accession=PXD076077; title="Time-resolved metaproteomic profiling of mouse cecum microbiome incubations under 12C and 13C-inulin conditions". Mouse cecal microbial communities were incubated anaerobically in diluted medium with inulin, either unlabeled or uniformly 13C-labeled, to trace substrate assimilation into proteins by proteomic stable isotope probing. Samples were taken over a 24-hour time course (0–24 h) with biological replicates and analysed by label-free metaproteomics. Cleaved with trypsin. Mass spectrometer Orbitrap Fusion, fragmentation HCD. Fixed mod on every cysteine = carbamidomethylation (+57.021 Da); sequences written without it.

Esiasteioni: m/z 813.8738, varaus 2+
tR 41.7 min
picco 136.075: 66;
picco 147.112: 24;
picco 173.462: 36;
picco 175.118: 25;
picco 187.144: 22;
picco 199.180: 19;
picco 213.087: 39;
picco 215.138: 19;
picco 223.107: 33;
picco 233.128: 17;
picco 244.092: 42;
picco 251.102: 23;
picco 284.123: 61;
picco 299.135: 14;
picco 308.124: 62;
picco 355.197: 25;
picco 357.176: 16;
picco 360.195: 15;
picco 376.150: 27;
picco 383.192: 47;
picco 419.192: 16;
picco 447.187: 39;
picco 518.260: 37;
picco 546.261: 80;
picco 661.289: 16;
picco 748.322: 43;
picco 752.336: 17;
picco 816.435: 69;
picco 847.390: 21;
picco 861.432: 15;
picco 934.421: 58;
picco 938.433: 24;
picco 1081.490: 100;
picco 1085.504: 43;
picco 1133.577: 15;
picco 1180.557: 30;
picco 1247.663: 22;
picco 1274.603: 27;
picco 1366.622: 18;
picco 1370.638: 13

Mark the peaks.
1081.490 (b_10); 546.261 (b_5); 136.075 (immonium Y); 284.123 (internal PDA); 934.421 (y_9); 383.192 (internal PDAV); 748.322 (y_7); 244.092 (internal EN); 447.187 (b_4); 213.087 (internal PD); 518.260 (a_5); 1180.557 (y_11); 376.150 (b_3); 175.118 (y_1); 847.390 (y_8); 1366.622 (y_13); 233.128 (a_2); 661.289 (y_6); 419.192 (a_4); 360.195 (y_3)

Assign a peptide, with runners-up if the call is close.
* YPDAVFSVSN[Deamidated]GENAR (confidence 98%)

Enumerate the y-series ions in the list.
y1, y3, y6, y7, y8, y9, y11 and y13.